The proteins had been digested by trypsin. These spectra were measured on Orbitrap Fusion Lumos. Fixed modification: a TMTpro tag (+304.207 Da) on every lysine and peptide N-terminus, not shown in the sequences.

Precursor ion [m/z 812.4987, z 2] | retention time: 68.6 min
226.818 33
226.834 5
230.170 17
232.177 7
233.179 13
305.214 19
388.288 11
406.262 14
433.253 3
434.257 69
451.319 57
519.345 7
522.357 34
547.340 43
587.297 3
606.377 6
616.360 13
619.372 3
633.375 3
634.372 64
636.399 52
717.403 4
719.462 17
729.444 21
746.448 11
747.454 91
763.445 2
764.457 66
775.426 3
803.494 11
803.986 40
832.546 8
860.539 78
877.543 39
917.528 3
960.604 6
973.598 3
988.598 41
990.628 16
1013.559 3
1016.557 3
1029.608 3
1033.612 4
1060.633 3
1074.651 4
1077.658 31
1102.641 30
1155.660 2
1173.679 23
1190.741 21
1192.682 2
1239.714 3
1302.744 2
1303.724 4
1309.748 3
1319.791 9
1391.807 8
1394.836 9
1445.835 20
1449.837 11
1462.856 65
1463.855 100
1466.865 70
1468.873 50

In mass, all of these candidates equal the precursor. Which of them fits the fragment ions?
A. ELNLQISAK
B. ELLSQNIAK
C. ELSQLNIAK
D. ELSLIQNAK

(D)

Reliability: firm, 99%
Peak labels: 747.45 [b4], 860.54 [b5], 434.26 [b1], 764.46 [y4], 634.37 [b3], 451.32 [y1], 636.40 [y3], 547.34 [b2], 988.60 [b6], 803.99 [prec-NH3 2+], 877.54 [y5], 522.36 [y2], 1077.66 [y7], 1102.64 [b7], 1173.68 [b8], 1190.74 [y8], 729.44 [b4-H2O], 305.21 [whole tag], 719.46 [a4], 990.63 [y6], 406.26 [a1], 616.36 [b3-H2O], 803.49 [prec-H2O 2+], 746.45 [y4-H2O], 832.55 [a5], 519.35 [a2], 606.38 [a3], 960.60 [a6], 1074.65 [a7], 1060.63 [y7-NH3], 619.37 [y3-NH3], 973.60 [y6-NH3], 1155.66 [b8-H2O]